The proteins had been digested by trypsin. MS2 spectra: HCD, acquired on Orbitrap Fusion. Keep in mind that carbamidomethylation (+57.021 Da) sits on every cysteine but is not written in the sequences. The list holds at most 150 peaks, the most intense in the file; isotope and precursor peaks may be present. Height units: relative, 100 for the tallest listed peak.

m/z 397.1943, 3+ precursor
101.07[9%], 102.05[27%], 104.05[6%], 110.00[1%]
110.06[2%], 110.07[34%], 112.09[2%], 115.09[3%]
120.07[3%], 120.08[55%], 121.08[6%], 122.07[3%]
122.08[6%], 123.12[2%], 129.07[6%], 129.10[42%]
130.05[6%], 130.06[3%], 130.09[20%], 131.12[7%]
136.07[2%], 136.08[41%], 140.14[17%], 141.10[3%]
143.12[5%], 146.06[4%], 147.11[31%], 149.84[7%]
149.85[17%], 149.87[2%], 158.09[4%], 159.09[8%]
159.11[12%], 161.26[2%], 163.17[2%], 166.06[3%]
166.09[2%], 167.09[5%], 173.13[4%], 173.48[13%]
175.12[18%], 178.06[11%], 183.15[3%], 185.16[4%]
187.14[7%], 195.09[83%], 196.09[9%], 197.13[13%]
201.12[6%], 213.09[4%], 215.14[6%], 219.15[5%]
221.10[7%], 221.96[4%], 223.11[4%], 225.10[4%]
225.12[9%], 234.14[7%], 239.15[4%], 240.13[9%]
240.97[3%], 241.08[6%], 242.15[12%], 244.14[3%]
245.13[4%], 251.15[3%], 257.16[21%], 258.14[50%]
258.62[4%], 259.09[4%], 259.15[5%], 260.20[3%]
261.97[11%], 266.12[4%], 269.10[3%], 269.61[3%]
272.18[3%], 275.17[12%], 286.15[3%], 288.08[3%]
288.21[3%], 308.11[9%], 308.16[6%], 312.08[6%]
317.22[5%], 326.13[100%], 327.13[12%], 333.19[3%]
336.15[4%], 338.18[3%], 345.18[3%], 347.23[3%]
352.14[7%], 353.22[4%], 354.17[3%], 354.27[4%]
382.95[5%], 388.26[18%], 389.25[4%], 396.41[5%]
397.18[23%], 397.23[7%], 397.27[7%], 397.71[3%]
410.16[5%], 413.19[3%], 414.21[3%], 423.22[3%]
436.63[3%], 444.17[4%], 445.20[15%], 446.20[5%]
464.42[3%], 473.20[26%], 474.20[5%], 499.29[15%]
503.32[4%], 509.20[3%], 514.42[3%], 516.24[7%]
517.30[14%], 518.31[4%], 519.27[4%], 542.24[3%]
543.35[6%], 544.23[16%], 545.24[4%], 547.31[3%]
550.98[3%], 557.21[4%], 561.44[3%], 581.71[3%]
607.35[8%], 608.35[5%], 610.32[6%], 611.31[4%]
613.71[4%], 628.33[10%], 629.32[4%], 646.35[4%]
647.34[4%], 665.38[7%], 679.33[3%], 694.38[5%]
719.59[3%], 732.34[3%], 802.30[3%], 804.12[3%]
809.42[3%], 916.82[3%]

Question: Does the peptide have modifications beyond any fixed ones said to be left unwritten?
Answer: None to report.

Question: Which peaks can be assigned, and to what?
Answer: 147.11 y1+ +K | 275.17 y2+ +Q | 388.26 y3+ +L | 517.30 y4+ +E | 646.35 y5+ +E | 195.09 b2+ +GH | 326.13 b3+ +M | 473.20 b4+ +F | 544.23 b5+ +A | 129.10 y1-H2O+ | 130.09 y1-NH3+ | 257.16 y2-H2O+ | 258.14 y2-NH3+ | 499.29 y4-H2O+ | 628.33 y5-H2O+ | 308.11 b3-H2O+ | 167.09 a2+ | 445.20 a4+ | 516.24 a5+ | 241.08 internal EE-H2O | 242.15 internal LQ | 259.09 internal EE | 101.07 imm Q | 102.05 imm E | 104.05 imm M | 110.07 imm H | 120.08 imm F | 121.08 imm F iso1 | 196.09 b2+ iso1 | 259.15 y2-NH3+ iso1 | 327.13 b3+ iso1 | 446.20 a4+ iso1 | 474.20 b4+ iso1 | 518.31 y4+ iso1 | 545.24 b5+ iso1

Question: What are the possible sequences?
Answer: GHMFAEELQK
Confidence: 99%